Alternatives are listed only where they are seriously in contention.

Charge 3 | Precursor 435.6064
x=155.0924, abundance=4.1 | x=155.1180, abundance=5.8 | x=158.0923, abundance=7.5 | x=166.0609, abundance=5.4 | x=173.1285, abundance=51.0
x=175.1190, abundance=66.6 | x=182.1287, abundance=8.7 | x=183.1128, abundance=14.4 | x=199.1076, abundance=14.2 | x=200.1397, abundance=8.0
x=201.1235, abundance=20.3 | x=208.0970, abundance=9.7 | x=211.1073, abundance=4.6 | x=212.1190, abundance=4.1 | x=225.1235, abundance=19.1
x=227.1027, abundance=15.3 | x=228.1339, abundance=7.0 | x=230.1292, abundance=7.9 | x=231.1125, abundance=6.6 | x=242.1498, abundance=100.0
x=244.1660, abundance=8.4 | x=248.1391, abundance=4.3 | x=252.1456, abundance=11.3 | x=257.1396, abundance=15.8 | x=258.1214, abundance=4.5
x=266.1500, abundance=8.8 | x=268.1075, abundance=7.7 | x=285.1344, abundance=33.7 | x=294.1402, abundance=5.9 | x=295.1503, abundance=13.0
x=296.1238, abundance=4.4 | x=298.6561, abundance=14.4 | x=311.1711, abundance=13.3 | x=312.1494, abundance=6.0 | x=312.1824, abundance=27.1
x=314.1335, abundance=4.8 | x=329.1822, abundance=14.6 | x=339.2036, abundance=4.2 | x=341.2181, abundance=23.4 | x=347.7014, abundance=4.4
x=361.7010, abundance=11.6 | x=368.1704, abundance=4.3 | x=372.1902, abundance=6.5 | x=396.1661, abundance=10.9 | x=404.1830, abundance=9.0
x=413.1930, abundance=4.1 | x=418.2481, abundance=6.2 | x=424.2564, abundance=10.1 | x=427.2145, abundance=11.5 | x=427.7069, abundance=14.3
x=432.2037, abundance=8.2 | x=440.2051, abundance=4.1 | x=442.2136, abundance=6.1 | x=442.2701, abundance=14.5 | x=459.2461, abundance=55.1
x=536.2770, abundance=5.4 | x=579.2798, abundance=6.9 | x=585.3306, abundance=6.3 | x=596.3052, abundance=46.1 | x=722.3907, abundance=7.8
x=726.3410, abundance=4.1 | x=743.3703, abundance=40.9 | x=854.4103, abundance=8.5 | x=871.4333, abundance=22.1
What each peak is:
| m/z | ion |
|---|---|
| 361.70 | b6++ |
| 244.17 | y2 |
| 722.39 | b6 |
| 585.33 | b5 |
| 418.25 | b7++ |
Hits: {"DTRLVHLILPK": "90%"}
Mods: none; Formula: C60H105N17O15; Theoretical neutral mass: 1303.7976 Da; Explained intensity: 4%; Cleavages seen: 4 of 10; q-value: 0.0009; Order taken from the database: D1-V5, P10-K11
Another precursor seems to contribute: IQVTPESLQFHFHR [z=4] - y1 175.12, b2 242.15, b3 341.22, y3 459.25, y4 596.31, y5 743.37, y6 871.43

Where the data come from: The sample was sourced from Equus caballus. The digest was prepared with trypsin. The technique used to fragment the peptides was HCD.